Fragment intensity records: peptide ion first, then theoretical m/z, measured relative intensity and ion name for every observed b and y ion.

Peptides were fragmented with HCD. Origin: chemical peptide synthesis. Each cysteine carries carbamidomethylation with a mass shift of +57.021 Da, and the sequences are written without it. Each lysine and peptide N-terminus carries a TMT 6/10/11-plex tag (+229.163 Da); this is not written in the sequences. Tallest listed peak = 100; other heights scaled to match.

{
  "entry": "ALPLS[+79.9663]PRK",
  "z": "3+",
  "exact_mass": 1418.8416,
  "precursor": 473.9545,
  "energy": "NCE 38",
  "ms2": [[266.692, 1, "y2^2+"], [301.207, 18, "b1"], [315.218, 100, "y3^2+"], [376.276, 19, "y1"], [414.291, 48, "b2"], [511.344, 7, "b3"], [624.428, 4, "b4"]]
}

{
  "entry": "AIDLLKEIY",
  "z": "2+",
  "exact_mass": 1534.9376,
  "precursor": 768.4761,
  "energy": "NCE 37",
  "ms2": [[182.081, 1, "y1"], [301.207, 43, "b1"], [414.291, 21, "b2"], [529.318, 100, "b3"], [556.876, 29, "b6^2+"], [621.397, 99, "b7^2+"], [642.402, 39, "b4"], [677.939, 32, "b8^2+"], [755.486, 38, "b5"], [781.466, 28, "y4"], [894.550, 17, "y5"], [1007.634, 31, "y6"], [1122.661, 18, "y7"], [1235.745, 13, "y8"]]
}

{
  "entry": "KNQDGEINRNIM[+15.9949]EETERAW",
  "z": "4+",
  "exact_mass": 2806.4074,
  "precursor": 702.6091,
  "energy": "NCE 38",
  "ms2": [[205.097, 28, "y1"], [276.134, 18, "y2"], [294.218, 11, "b1^2+"], [351.239, 13, "b2^2+"], [415.268, 16, "b3^2+"], [432.235, 23, "y3"], [472.782, 100, "b4^2+"], [501.293, 11, "b5^2+"], [505.288, 22, "b9^3+"], [543.302, 18, "b10^3+"], [561.278, 9, "y4"], [565.814, 65, "b6^2+"], [580.997, 6, "b11^3+"], [587.428, 3, "b1"], [622.356, 35, "b7^2+"], [630.009, 6, "b12^3+"], [662.326, 24, "y5"], [673.023, 5, "b13^3+"], [679.377, 20, "b8^2+"], [716.037, 11, "b14^3+"], [749.719, 3, "b15^3+"], [791.368, 21, "y6"], [792.734, 8, "b16^3+"], [839.404, 12, "y13^2+"], [920.411, 18, "y7"], [932.436, 8, "y15^2+"], [1067.446, 4, "y8"]]
}

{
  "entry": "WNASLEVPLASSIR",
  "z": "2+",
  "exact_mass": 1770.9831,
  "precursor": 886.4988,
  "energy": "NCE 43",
  "ms2": [[175.119, 100, "y1"], [288.203, 20, "y2"], [375.235, 14, "y3"], [416.250, 61, "b1"], [462.267, 14, "y4"], [530.292, 58, "b2"], [533.304, 15, "y5"], [601.330, 31, "b3"], [646.388, 3, "y6"], [688.362, 49, "b4"], [743.441, 39, "y7"], [801.446, 30, "b5"], [842.509, 31, "y8"], [930.488, 70, "b6"], [971.552, 8, "y9"], [1029.557, 21, "b7"], [1084.636, 8, "y10"], [1171.668, 10, "y11"], [1242.705, 8, "y12"], [1356.748, 10, "y13"], [1597.879, 1, "b13"]]
}

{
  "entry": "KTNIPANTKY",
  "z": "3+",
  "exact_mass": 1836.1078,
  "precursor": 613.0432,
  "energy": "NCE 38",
  "ms2": [[182.081, 2, "y1"], [294.218, 4, "b1^2+"], [344.742, 7, "b2^2+"], [401.763, 100, "b3^2+"], [458.305, 30, "b4^2+"], [461.763, 6, "y6^2+"], [506.831, 2, "b5^2+"], [539.339, 9, "y2"], [542.350, 4, "b6^2+"], [587.428, 4, "b1"], [599.371, 6, "b7^2+"], [640.387, 8, "y3"], [649.895, 1, "b8^2+"], [688.476, 2, "b2"], [754.430, 11, "y4"], [802.519, 14, "b3"], [825.467, 9, "y5"], [915.603, 7, "b4"], [922.520, 33, "y6"], [1035.604, 1, "y7"], [1250.694, 1, "y9"]]
}